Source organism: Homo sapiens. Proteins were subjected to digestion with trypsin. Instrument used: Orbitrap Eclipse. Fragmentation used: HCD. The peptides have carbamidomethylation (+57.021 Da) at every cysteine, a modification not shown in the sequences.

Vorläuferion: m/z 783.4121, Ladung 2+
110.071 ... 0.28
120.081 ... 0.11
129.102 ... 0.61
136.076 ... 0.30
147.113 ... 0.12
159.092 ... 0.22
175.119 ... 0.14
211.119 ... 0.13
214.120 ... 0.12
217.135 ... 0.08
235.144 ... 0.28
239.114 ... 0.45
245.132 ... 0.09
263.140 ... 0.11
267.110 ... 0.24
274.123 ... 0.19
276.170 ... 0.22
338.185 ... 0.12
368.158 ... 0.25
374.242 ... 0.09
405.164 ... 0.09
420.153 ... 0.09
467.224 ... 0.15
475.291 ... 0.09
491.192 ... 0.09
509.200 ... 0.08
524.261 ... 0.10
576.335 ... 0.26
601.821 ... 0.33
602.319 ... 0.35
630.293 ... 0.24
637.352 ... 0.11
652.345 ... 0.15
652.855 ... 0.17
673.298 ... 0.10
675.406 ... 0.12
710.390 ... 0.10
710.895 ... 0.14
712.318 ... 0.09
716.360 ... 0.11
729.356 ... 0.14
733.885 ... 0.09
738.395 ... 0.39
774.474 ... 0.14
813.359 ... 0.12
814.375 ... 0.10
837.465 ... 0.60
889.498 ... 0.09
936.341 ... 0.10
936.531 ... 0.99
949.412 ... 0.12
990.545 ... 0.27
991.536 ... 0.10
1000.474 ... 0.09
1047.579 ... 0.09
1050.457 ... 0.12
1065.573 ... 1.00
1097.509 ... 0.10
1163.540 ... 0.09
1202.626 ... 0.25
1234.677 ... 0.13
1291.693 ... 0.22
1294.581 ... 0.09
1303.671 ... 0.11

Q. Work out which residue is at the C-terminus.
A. Residue: arginine (R).

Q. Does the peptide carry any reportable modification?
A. No reportable modification.

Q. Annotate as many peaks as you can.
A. {"y1 +R": 175.119, "y2 +Y": 338.185, "y3 +W": 524.261, "y4 +L": 637.352, "y5 +T": 738.395, "y6 +V": 837.465, "y7 +V": 936.531, "y8 +E": 1065.573, "y9 +H": 1202.626, "y9++": 601.821, "y10 +T": 1303.671, "y10++": 652.345, "y11++ +Y": 733.885, "b2 +VY": 263.140, "b5 +THE": 630.293, "b6 +V": 729.356, "y8-H2O": 1047.579, "b2-H2O": 245.132, "a2": 235.144, "internal-TH-CO": 211.119, "internal-TH": 239.114, "internal-HE": 267.110, "internal-THE": 368.158, "internal-THEV": 467.224, "immonium H": 110.071, "immonium Y": 136.076, "immonium W": 159.092, "y9++ 13C": 602.319}

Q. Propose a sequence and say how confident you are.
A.
  VYTHEVVTLWYR, probability 99%